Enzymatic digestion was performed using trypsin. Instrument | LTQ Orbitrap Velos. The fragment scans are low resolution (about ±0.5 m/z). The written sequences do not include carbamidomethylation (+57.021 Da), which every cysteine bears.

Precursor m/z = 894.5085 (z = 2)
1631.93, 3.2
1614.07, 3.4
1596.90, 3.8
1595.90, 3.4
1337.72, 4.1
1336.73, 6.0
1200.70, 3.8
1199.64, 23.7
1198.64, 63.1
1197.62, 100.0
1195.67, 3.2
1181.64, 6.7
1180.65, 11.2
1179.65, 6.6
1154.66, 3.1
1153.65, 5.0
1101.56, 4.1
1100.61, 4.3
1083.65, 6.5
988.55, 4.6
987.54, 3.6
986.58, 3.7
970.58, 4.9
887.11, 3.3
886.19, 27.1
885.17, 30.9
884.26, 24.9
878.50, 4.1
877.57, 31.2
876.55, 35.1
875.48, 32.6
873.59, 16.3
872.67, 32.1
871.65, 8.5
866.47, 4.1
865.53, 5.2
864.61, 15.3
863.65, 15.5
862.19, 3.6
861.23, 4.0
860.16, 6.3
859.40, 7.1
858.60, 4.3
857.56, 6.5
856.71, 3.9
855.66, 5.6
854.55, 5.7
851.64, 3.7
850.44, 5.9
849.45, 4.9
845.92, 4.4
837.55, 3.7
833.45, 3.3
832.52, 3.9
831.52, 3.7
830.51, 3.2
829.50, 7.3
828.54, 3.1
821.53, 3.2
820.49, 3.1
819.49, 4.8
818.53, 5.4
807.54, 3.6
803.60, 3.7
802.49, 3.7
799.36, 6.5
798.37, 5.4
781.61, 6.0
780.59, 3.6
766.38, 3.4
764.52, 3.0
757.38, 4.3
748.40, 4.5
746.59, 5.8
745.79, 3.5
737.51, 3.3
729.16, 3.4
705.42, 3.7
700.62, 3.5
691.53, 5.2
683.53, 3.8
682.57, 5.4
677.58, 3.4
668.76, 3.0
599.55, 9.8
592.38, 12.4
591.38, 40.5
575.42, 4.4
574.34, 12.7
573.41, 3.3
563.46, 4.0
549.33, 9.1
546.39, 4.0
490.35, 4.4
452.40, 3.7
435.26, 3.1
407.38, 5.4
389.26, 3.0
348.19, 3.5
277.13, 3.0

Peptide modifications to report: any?
Negative.

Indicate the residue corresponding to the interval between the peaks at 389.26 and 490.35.
Peak-to-peak difference 101.09; matches threonine (T), residue mass 101.05.

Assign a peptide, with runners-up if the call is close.
LLAHRPPNALNTTLTR, probability 99%

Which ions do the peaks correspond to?
y(3) 389.26
a(4) 407.38
b(4) 435.26
y(4) 490.35
a(5) 563.46
b(5)-NH3 or y(5)-NH3 574.34
y(5) or b(5) 591.38
y(11)++ or b(11)++ 599.55
y(6) 705.42
y(7) 818.53
a(8) or y(8)-H2O 871.65
prec-H2O++ 885.17
b(9) 970.58
y(9)-NH3 986.58
y(10) 1100.61
b(11)-NH3 or y(11)-NH3 1180.65
y(11) 1197.62
y(11) isotope 1198.64
y(12)-NH3 1336.73
y(12)-NH3 isotope 1337.72
b(15)-H2O 1595.90
b(15)-NH3 1596.90
b(15) 1614.07

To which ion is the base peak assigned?
The signal at m/z 1197.62 is annotated y(11): the last 11 residues (PPNALNTTLTR), charge 1+.

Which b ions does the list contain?
b4, b9 and b15.

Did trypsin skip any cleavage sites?
The peptide contains none.

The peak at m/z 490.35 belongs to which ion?
Identity of m/z 490.35: y(4) - the last 4 residues (TLTR), charge 1+.